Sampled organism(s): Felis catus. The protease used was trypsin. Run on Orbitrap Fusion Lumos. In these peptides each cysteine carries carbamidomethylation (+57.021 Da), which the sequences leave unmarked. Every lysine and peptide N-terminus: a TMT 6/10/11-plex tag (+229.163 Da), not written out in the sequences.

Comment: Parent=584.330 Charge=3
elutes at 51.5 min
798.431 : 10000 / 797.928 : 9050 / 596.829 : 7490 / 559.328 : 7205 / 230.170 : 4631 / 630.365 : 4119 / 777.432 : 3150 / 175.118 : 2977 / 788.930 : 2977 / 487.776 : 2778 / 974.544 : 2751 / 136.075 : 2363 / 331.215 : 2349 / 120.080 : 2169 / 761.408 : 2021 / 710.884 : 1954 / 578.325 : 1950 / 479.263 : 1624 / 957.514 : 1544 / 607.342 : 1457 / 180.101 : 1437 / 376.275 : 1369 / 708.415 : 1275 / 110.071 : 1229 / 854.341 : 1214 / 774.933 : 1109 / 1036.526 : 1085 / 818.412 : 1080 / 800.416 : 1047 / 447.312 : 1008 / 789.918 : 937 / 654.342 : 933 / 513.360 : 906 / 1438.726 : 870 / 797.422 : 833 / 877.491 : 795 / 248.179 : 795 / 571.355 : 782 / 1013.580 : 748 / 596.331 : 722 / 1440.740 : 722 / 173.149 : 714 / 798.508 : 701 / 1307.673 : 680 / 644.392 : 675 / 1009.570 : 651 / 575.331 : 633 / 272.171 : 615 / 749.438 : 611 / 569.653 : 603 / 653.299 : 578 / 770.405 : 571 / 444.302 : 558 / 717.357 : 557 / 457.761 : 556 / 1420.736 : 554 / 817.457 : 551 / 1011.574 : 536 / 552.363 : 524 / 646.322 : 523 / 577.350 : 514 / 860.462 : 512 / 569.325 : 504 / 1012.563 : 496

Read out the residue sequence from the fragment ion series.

In neutral form, the 3+ precursor at m/z 584.330 has a mass of 1749.968 Da.

y ladder, read from the C-terminal end, beginning with water plus a proton (19.018):
y1 175.118: +156.100 = R
y ion 877.491: +702.373 = residues left unassigned
y ion 974.544: +97.053 = P
y ion 1307.673: +333.129 = a gap (could be F + W, or M(+15.99) + W, in either order)
Last y -> MH+ (whole peptide): 443.30 = a gap (could be L/I + T, after taking off the terminal +229.16, in either order)

b ions, from the N-terminus, starting at a proton (1.007):
b1 331.215: +330.208 = T with the terminal +229.16
b2 444.302: +113.087 = L/I
b3 559.328: +115.026 = D
b4 630.365: +71.037 = A
b5 777.432: +147.067 = F

Partial sequence: TLDAFP{702.373}R. L is written for L/I.

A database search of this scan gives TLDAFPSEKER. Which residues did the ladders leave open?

SEK[TMT6plex]E accounts for the 702.373 gap (calc. 702.375).
Peptide mass: 1749.967 Da (calculated).

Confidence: high
Assignments: immonium F 120.080 | y1 175.118 | whole tag 230.170 | b1 331.215 | b2 444.302 | y6-NH3²⁺ 479.263 | y6²⁺ 487.776 | b3 559.328 | p-H2O³⁺ 578.325 | y8²⁺ 596.829 | b4 630.365 | y3-NH3 644.392 | y9²⁺ 654.342 | y10²⁺ 710.884 | a5 749.438 | b5 777.432 | b10²⁺ 788.930 | y5-NH3 860.462 | y5 877.491 | y6-NH3 957.514 | y6 974.544 | y9 1307.673